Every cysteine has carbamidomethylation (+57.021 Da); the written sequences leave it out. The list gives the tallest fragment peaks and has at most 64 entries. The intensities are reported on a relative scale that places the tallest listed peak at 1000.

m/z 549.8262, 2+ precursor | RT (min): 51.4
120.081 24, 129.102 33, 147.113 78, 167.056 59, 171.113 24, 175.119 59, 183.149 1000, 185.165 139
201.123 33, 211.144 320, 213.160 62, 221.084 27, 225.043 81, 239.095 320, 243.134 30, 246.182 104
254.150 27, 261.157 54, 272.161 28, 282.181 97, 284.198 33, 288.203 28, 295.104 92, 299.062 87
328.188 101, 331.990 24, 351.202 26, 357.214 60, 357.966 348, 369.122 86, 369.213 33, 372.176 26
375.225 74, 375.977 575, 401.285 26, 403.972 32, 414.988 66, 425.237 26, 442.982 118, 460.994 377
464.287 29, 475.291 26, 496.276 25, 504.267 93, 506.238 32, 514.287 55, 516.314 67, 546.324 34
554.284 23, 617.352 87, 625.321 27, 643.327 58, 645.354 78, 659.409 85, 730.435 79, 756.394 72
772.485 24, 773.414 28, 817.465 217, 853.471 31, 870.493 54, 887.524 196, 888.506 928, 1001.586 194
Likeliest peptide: PIASILEEVK (firm)
Mods: none | Theoretical neutral mass: 1097.6332 Da | Mass error: +4.2 ppm | Precursor neutral mass: 1097.638 Da | Order taken from the database: none
Annotation:
y1-H2O 129.102
y1 147.113
a2 183.149
SI internal 201.123
b2 211.144
LE internal 243.134
y2 246.182
IAS-H2O internal 254.150
IAS internal 272.161
b3 282.181
b4-H2O 351.202
y3-H2O 357.214
b4 369.213
LEE internal 372.176
y3 375.225
b5-H2O 464.287
y4 504.267
y5 617.352
y6 730.435
y7 817.465
b8 853.471
y8-H2O 870.493
y8 888.506
y9 1001.586

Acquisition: Source species: Homo sapiens. The protease here was trypsin. MS/MS fragmentation: HCD.